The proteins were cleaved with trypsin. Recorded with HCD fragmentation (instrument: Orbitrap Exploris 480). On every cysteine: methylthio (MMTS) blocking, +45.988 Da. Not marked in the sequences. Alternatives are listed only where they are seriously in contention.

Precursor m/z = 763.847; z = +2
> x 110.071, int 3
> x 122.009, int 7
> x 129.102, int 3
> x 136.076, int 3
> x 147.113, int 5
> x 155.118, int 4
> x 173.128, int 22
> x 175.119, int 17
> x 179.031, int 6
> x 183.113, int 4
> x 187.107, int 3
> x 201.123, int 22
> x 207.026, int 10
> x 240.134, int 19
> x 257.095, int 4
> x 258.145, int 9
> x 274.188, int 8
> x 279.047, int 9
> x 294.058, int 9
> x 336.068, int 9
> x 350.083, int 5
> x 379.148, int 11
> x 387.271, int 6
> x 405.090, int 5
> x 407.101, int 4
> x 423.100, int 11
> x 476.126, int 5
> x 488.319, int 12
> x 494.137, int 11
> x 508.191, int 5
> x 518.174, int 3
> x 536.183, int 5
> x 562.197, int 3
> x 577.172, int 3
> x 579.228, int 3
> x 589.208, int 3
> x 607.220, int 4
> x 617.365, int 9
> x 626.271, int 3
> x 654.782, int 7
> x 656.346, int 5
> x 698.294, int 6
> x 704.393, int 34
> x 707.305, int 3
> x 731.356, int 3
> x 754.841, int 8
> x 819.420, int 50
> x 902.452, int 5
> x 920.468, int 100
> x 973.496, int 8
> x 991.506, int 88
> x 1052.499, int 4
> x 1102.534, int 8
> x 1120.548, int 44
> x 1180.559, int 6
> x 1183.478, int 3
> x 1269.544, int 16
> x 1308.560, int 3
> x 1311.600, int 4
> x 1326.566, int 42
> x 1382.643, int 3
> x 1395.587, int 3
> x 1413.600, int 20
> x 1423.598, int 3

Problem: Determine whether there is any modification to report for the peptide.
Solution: No reportable modification.

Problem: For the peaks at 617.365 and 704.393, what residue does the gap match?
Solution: Subtraction gives 87.028, which matches the residue mass of serine (S) (87.032).

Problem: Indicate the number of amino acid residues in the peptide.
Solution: 14 residues in total.

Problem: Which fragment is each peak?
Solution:
175.119 → y1 +R
274.188 → y2 +V
387.271 → y3 +L
488.319 → y4 +T
617.365 → y5 +E
704.393 → y6 +S
819.420 → y7 +D
920.468 → y8 +T
991.506 → y9 +A
1120.548 → y10 +E
1269.544 → y11 +C
1326.566 → y12 +G
1413.600 → y13 +S
707.305 → y13²⁺
201.123 → b2 +LS
258.145 → b3 +G
536.183 → b5 +CE
607.220 → b6 +A
902.452 → y8-H2O
973.496 → y9-H2O
1102.534 → y10-H2O
626.271 → y11-H2O²⁺
1308.560 → y12-H2O
654.782 → y12-H2O²⁺
1395.587 → y13-H2O
698.294 → y13-H2O²⁺
183.113 → b2-H2O
240.134 → b3-H2O
518.174 → b5-H2O
589.208 → b6-H2O
173.128 → a2
508.191 → a5
579.228 → a6
754.841 → prec-H2O²⁺
179.031 → internal GC-CO
207.026 → internal GC
279.047 → internal CE
294.058 → internal SGC
336.068 → internal GCE
350.083 → internal CEA
423.100 → internal SGCE

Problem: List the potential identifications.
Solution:
1. LSGCEATDSETLVR, probability 99%

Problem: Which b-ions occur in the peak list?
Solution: b2, b3, b5 and b6.

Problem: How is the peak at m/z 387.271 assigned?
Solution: Peak at m/z 387.271, assigned y3: the last 3 residues (LVR), charge 1+.

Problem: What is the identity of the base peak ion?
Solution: Peak at m/z 920.468, assigned y8: the last 8 residues (TDSETLVR), charge 1+.

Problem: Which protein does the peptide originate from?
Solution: Acylcarnitine hydrolase (Ces2c, O70631), residues 279 to 292 (other genes whose proteins hold it: 1).